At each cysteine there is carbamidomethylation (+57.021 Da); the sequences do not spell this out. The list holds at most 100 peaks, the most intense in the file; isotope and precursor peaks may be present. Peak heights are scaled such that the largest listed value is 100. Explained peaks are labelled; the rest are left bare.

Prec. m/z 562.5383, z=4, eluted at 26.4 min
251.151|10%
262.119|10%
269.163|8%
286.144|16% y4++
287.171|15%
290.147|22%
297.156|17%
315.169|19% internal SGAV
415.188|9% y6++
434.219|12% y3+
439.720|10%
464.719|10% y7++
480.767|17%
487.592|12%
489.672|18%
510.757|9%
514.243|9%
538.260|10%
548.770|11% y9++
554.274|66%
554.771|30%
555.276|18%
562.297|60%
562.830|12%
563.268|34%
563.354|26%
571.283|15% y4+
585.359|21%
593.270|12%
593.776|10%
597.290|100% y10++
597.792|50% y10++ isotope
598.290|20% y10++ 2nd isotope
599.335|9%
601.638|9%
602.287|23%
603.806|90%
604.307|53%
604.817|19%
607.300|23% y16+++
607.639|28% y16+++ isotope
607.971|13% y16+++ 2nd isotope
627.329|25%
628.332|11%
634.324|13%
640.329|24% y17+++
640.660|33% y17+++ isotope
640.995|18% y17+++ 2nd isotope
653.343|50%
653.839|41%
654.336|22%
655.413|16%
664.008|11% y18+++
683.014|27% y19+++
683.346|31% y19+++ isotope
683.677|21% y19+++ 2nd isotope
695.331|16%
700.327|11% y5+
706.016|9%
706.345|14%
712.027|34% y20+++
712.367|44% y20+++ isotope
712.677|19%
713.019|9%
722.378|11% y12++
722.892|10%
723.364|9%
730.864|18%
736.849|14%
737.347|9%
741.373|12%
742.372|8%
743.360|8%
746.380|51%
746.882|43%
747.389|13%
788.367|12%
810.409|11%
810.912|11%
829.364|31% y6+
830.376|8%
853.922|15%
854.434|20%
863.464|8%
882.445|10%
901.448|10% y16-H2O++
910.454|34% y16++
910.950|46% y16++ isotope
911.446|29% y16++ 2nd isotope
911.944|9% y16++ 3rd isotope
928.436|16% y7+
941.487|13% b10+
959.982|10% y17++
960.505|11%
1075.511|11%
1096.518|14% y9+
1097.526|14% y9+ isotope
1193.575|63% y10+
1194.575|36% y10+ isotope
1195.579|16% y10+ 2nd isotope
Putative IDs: {"ISGAVGTFAHLPPAVEEHVCR": 0.99}
Modifications: only the fixed ones | Chemical formula: C99H155N29O29S | Monoisotopic mass: 2246.1266 Da | Mass error: -1.1 ppm | Share of listed intensity explained: 43% | Backbone bonds with an ion: 14 of 20 | Stretches of unproven order: G6-A9, P13-A14, V19-R21

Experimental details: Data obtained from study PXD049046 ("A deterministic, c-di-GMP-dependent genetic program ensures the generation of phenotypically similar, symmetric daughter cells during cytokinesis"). The sample was prepared from Myxococcus xanthus. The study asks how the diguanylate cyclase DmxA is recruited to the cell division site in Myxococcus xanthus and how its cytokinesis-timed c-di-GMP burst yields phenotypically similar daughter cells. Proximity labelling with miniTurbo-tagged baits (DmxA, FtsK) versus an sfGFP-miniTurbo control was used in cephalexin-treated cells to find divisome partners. The sample: material: cells; treatment: biotin 100 µM and cephalexin 35 µg/ml; time: 4 h; medium: 1% CTT liquid medium; extract: streptavidin enrichment of biotinylated proteins, on-bead tryptic digest. Proteins were cut into peptides with trypsin. MS2 spectra: HCD, acquired on Orbitrap Exploris 480.